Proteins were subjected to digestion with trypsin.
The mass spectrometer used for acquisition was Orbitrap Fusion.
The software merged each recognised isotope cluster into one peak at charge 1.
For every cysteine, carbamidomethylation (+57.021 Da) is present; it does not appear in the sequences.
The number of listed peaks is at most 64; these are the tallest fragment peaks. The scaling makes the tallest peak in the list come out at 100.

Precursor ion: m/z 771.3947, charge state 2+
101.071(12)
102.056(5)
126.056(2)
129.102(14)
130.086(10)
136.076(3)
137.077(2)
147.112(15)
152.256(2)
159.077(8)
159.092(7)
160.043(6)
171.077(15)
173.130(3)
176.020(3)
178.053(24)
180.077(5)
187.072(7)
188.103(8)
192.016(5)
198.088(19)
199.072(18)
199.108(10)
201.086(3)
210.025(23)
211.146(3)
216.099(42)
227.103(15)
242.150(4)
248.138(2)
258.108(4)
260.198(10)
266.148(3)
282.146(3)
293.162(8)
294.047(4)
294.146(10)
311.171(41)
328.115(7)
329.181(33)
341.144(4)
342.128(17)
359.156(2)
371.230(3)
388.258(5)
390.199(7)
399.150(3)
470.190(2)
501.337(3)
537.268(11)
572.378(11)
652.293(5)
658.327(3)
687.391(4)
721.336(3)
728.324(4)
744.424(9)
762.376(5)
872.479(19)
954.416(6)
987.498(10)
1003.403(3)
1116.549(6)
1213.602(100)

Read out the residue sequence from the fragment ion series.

For precursor m/z 771.3947 and charge 2+: neutral mass 1540.775 Da.

y ladder, read from the C-terminal end, beginning with water plus a proton (19.018):
y1 147.112: +128.094 = K
y2 260.198: +113.086 = L/I
y3 388.258: +128.060 = Q
y4 501.337: +113.079 = L/I
y5 572.378: +71.041 = A
y6 687.391: +115.013 = D
y7 744.424: +57.033 = G
y ion 872.479: +128.055 = a mass that would fit Q, or A + G
y ion 987.498: +115.019 = D
y ion 1116.549: +129.051 = E
y ion 1213.602: +97.053 = P
Remainder from the last y ion to MH+: 328.18 = an unassigned stretch

b series, read from the N-terminus, starting from a proton (1.007):
b2 216.099: +215.092 = a mass that would fit N + T, or Q + S
b3 329.181: +113.082 = L/I

Reading, N- to C-terminus: [215.092 Da]LPED[128.055 Da]GDALQLK (unresolved stretches are given as masses). Mass does not tell L from I, so L stands for either.

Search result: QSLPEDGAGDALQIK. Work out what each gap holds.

QS weighs 215.091, for the gap of 215.092.
GA weighs 128.059, for the gap of 128.055.
Whole peptide: calculated 1540.773 Da, measured 1540.775.

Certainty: very high, 99%
Explained peaks:
mz,ion
1213.602,y12
216.099,b2
311.171,b3-H2O
329.181,b3
872.479,y9
198.088,b2-H2O
199.072,b2-NH3
342.128,int(PED)
227.103,int(PE)
147.112,y1
129.102,y1-H2O
101.071,a1
537.268,b5-H2O
572.378,y5
260.198,y2
199.108,int(PE-CO)
130.086,y1-NH3
987.498,y10
744.424,y7
188.103,a2
159.077,int(DA-CO)
187.072,int(DA)
1116.549,y11
652.293,b6-H2O
102.056,Imm-E
388.258,y3
762.376,prec-H2O++
242.150,int(LQ)
687.391,y6
501.337,y4
371.230,y3-NH3
211.146,int(LP)
399.150,int(PEDG)
470.190,int(PEDGA)